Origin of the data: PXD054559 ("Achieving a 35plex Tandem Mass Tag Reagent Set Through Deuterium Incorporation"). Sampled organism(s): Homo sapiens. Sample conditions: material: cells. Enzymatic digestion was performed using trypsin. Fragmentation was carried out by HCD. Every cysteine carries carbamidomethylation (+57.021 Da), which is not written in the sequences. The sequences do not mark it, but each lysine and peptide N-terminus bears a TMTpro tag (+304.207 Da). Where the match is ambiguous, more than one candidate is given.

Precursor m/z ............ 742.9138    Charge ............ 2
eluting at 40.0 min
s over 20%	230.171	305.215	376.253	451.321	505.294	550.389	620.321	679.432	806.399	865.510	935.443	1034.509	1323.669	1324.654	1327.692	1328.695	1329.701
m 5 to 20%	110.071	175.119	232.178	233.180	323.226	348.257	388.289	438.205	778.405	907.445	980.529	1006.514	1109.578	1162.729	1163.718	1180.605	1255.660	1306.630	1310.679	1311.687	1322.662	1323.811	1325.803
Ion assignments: 451.321: y1 +K, 550.389: y2 +V, 679.432: y3 +E, 865.510: y4 +W, 980.529: y5 +D, 1109.578: y6 +E, 376.253: b1 +A, 505.294: b2 +E, 620.321: b3 +D, 806.399: b4 +W, 935.443: b5 +E, 1034.509: b6 +V, 348.257: a1, 778.405: a4, 907.445: a5, 1006.514: a6, 305.215: cleaved tag
Plausible peptides:
1. AEDWEVK (99%)
Molecular formula: C55[13C]14H107N11[15N]4O20; Precursor error: -2.5 ppm; Bond coverage: 6 of 6; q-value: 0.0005; Taxon: Homo sapiens; Observed mass: 1483.813 Da; Residues the ladder does not order: none